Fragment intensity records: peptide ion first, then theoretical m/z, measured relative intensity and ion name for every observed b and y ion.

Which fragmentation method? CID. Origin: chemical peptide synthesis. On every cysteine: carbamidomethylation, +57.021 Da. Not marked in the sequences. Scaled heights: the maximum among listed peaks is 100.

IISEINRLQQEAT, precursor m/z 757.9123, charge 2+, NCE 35
320.145 : 1 (y3)
443.250 : 2 (b4)
448.204 : 4 (y4)
534.314 : 1 (b9^2+)
536.791 : 3 (y9^2+)
556.334 : 2 (b5)
576.262 : 6 (y5)
598.343 : 5 (b10^2+)
644.828 : 4 (y11^2+)
662.865 : 48 (b11^2+)
670.377 : 3 (b6)
689.346 : 20 (y6)
698.383 : 100 (b12^2+)
701.370 : 2 (y12^2+)
826.478 : 6 (b7)
845.448 : 2 (y7)
939.562 : 14 (b8)
959.490 : 3 (y8)
1067.621 : 20 (b9)
1072.575 : 2 (y9)
1195.679 : 8 (b10)
1288.649 : 3 (y11)
1324.722 : 1 (b11)

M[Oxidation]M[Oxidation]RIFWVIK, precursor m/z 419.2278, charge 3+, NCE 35
130.602 : 20 (y2^2+)
147.113 : 24 (y1)
180.136 : 5 (y3^2+)
226.093 : 10 (b3^2+)
260.197 : 29 (y2)
273.176 : 15 (y4^2+)
282.635 : 27 (b4^2+)
295.078 : 10 (b2)
346.710 : 15 (y5^2+)
356.169 : 49 (b5^2+)
359.265 : 80 (y3)
403.252 : 29 (y6^2+)
449.209 : 32 (b6^2+)
451.179 : 7 (b3)
481.303 : 46 (y7^2+)
498.743 : 46 (b7^2+)
545.345 : 100 (y4)
554.820 : 29 (y8^2+)
555.285 : 39 (b8^2+)
564.263 : 39 (b4)
692.413 : 56 (y5)
711.332 : 12 (b5)
996.479 : 7 (b7)

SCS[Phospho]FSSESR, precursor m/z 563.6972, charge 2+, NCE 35
175.119 : 3 (y1)
248.070 : 22 (b2)
262.151 : 18 (y2)
356.667 : 1 (y6^2+)
391.194 : 100 (y3)
415.068 : 5 (b3)
440.166 : 2 (y7^2+)
478.226 : 20 (y4)
520.181 : 12 (y8^2+)
649.169 : 3 (b5)
712.326 : 17 (y6)
865.243 : 2 (b7)
879.324 : 30 (y7)

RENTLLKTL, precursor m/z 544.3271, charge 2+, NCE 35
233.150 : 16 (y2)
286.151 : 1 (b2)
361.245 : 14 (y3)
428.256 : 2 (b7^2+)
474.329 : 5 (y4)
478.780 : 84 (b8^2+)
501.242 : 4 (b4)
614.326 : 25 (b5)
727.410 : 100 (b6)
855.505 : 78 (b7)

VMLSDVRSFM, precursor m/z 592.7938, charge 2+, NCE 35
231.116 : 26 (b2)
297.127 : 12 (y2)
344.200 : 12 (b3)
431.232 : 6 (b4)
444.734 : 6 (b8^2+)
477.739 : 24 (y8^2+)
518.268 : 18 (b9^2+)
540.260 : 24 (y4)
543.260 : 9 (y9^2+)
546.259 : 15 (b5)
639.328 : 21 (y5)
645.328 : 6 (b6)
754.355 : 24 (y6)
801.429 : 12 (b7)
841.387 : 71 (y7)
888.461 : 6 (b8)
954.471 : 100 (y8)
1035.529 : 24 (b9)
1085.512 : 3 (y9)

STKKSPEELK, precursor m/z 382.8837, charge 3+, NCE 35
147.113 : 21 (y1)
189.087 : 19 (b2)
260.197 : 93 (y2)
266.658 : 14 (b5^2+)
308.171 : 91 (y5^2+)
315.184 : 5 (b6^2+)
317.182 : 9 (b3)
351.687 : 30 (y6^2+)
389.239 : 5 (y3)
415.735 : 18 (y7^2+)
444.227 : 100 (b8^2+)
445.277 : 44 (b4)
479.782 : 98 (y8^2+)
500.769 : 44 (b9^2+)
518.282 : 12 (y4)
530.306 : 14 (y9^2+)
532.309 : 14 (b5)
615.335 : 30 (y5)
702.367 : 11 (y6)
830.462 : 9 (y7)

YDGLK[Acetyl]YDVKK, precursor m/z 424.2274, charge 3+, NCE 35
147.113 : 2 (y1)
187.642 : 2 (y3^2+)
279.098 : 18 (b2)
326.687 : 3 (y5^2+)
336.119 : 2 (b3)
374.276 : 2 (y3)
411.740 : 12 (y6^2+)
449.203 : 1 (b4)
468.282 : 3 (y7^2+)
489.303 : 2 (y4)
496.792 : 100 (y8^2+)
554.306 : 57 (y9^2+)
619.309 : 2 (b5)
652.366 : 3 (y5)
897.399 : 1 (b7)

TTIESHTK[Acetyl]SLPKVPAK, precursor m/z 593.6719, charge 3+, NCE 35
203.103 : 8 (b2)
315.203 : 8 (y3)
316.187 : 3 (b3)
320.213 : 4 (y6^2+)
376.755 : 1 (y7^2+)
385.688 : 2 (b7^2+)
414.271 : 2 (y4)
420.271 : 2 (y8^2+)
445.229 : 4 (b4)
470.740 : 2 (b8^2+)
505.324 : 5 (y9^2+)
514.256 : 4 (b9^2+)
532.261 : 2 (b5)
542.366 : 1 (y5)
555.848 : 8 (y10^2+)
570.798 : 3 (b10^2+)
624.377 : 10 (y11^2+)
639.419 : 22 (y6)
667.893 : 40 (y12^2+)
669.320 : 2 (b6)
683.372 : 2 (b12^2+)
732.906 : 69 (b13^2+)
752.503 : 4 (y7)
770.368 : 7 (b7)
781.433 : 3 (b14^2+)
788.956 : 100 (y14^2+)
816.951 : 18 (b15^2+)
839.535 : 15 (y8)
940.473 : 2 (b8)
1009.640 : 3 (y9)
1027.505 : 3 (b9)
1140.589 : 4 (b10)

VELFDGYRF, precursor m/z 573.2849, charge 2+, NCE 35
229.118 : 42 (b2)
322.187 : 10 (y2)
329.153 : 1 (y5^2+)
342.202 : 23 (b3)
402.687 : 1 (y6^2+)
459.229 : 20 (y7^2+)
485.251 : 7 (y3)
489.271 : 14 (b4)
490.745 : 38 (b8^2+)
523.751 : 12 (y8^2+)
542.272 : 34 (y4)
604.298 : 14 (b5)
657.299 : 47 (y5)
661.319 : 2 (b6)
804.367 : 69 (y6)
824.383 : 6 (b7)
917.452 : 100 (y7)
980.484 : 9 (b8)
1046.494 : 4 (y8)

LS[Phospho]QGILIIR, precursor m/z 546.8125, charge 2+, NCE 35
175.119 : 11 (y1)
281.090 : 9 (b2)
288.203 : 59 (y2)
401.287 : 43 (y3)
406.771 : 8 (y7^2+)
409.148 : 4 (b3)
466.170 : 5 (b4)
490.270 : 26 (y8^2+)
514.371 : 100 (y4)
579.254 : 10 (b5)
627.455 : 8 (y5)
684.477 : 30 (y6)
692.338 : 6 (b6)
805.422 : 7 (b7)
812.535 : 20 (y7)
918.506 : 5 (b8)
979.534 : 5 (y8)

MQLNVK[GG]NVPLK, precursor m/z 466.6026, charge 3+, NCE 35
147.113 : 3 (y1)
228.663 : 1 (y4^2+)
260.106 : 17 (b2)
357.250 : 47 (y3)
373.190 : 7 (b3)
406.753 : 17 (y6^2+)
414.723 : 6 (b6^2+)
456.318 : 33 (y4)
487.233 : 6 (b4)
513.309 : 14 (y8^2+)
521.279 : 8 (b8^2+)
570.361 : 100 (y5)
586.302 : 19 (b5)
626.348 : 14 (b10^2+)
633.880 : 18 (y10^2+)
812.499 : 2 (y6)